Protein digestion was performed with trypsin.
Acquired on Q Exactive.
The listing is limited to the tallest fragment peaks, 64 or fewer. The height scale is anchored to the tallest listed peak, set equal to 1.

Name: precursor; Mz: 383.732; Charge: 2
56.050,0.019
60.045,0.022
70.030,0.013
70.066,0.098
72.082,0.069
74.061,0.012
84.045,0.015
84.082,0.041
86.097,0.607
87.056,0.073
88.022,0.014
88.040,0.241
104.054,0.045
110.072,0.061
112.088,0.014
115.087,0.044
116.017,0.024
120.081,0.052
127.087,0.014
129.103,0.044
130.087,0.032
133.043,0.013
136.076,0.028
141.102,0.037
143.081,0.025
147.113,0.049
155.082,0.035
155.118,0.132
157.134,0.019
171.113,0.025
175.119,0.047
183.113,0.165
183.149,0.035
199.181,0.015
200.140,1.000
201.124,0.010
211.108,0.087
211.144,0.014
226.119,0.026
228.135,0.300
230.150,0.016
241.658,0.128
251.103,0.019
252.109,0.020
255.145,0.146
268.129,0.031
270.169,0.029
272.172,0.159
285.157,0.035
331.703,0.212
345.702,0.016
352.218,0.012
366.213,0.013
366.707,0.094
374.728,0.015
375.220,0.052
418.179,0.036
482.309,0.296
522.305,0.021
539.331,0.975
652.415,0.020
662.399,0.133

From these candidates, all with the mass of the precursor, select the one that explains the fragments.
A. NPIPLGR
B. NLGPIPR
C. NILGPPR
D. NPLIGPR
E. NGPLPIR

NLGPIPR, candidate B.

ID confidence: 0.99
Peak identities: y1 175.12, y2 272.17, y4 482.31, y4++ 241.66, y5 539.33, y5++ 270.17, y6 652.42, b2 228.14, b3 285.16, y2-NH3 255.15, y5-NH3 522.31, b2-NH3 211.11, b3-NH3 268.13, a1 87.06, a2 200.14, parent-H2O++ 374.73, parent-NH3++ 375.22, internal GP-CO 127.09, internal GP 155.08, internal LG 171.11, internal PI-CO 183.15, internal PI 211.14, imm(P) 70.07, imm(L/I) 86.10, imm(R-NH3) 112.09